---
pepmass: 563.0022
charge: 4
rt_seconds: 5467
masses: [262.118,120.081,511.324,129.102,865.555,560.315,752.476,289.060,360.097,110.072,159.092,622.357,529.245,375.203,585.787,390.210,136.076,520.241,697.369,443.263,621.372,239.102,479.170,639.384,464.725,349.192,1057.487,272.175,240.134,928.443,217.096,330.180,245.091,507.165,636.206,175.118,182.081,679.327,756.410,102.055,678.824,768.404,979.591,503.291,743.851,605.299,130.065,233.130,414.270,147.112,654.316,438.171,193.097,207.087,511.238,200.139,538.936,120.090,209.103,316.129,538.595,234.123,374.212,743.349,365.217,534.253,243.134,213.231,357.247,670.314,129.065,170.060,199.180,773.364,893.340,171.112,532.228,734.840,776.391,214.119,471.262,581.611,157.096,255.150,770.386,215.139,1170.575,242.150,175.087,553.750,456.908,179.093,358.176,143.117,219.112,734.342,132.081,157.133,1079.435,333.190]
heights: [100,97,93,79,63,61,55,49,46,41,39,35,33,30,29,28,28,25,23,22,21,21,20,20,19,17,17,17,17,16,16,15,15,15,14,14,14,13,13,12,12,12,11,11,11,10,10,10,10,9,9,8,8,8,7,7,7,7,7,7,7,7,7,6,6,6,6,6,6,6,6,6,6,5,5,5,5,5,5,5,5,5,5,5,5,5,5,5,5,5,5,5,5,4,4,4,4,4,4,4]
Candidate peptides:
1) C(triox)HAFEKEWIEC(cam)AHGIGGTR | 90%
PTMs: trioxidation on C1 and carbamidomethylation on C11
Formula: C95H141N29O31S2
Precursor mass error: +0.3 ppm
Bond coverage: 16 of 18
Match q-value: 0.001
Source protein: NADH dehydrogenase [ubiquinone] iron-sulfur protein 5 (Ndufs5, Q99LY9)
Protein positions: 33-51
Precursor neutral mass: 2247.980 Da
Stretches of unproven order: C1-H2, G17-T18
Peak labels:
175.118  y1
333.190  y3
390.210  y4
503.291  y5
560.315  y6
697.369  y7
349.192  y7 2+
233.130  y7 3+
768.404  y8
928.443  y9
464.725  y9 2+
1057.487  y10
529.245  y10 2+
1170.575  y11
585.787  y11 2+
678.824  y12 2+
743.349  y13 2+
538.595  y14 3+
581.611  y15 3+
654.316  y17 3+
289.060  b2
360.097  b3
507.165  b4
636.206  b5
893.340  b7
1079.435  b8
520.241  y10-H2O 2+
670.314  y12-NH3 2+
734.342  y13-H2O 2+
734.840  y13-NH3 2+
438.171  b7-H2O 2+
479.170  a4
143.117  int. GI-CO
171.112  int. GI
209.103  int. HA
215.139  int. IE-CO
219.112  int. AF
243.134  int. IE
316.129  int. EW
534.253  int. FEKE
102.055  immonium E
110.072  immonium H
120.081  immonium F
159.092  immonium W
679.327  y12 2+ 13C
743.851  y13 2+ 13C

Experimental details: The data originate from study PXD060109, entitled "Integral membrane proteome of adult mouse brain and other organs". Sample origin: Mus musculus. The sample: genotype: wild type; material: heart; extract: integral membrane fraction (carbonate-extracted); time: adult. The peptides come from proteins digested with trypsin.